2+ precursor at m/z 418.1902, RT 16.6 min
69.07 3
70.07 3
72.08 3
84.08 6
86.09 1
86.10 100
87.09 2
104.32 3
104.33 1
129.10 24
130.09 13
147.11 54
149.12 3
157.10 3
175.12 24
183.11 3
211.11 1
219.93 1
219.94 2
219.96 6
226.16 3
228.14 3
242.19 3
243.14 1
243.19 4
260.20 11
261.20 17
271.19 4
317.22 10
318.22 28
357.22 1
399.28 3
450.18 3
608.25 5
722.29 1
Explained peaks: imm L/I = 86.10; y1 = 175.12; b2-NH3 = 211.11; b2 = 228.14; y3 = 450.18; y5 = 608.25; y6 = 722.29
Sequence: INSAC(cam)DR
Estimated probability: 90%
Close rivals: n/a
Modifications: carbamidomethylation on C5
Molecular formula: C31H54N12O13S
Precursor error: +0.5 ppm
Explained intensity: 39%
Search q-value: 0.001
From protein: Leucine-rich PPR motif-containing protein, mitochondrial (bsf, Q9VJ86)
Position in protein: 926-932

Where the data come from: This sample is of Drosophila melanogaster origin. The sample: material: flight muscle. Digestion: trypsin. The fragmentation method was HCD, and the measurements were made on Q Exactive HF.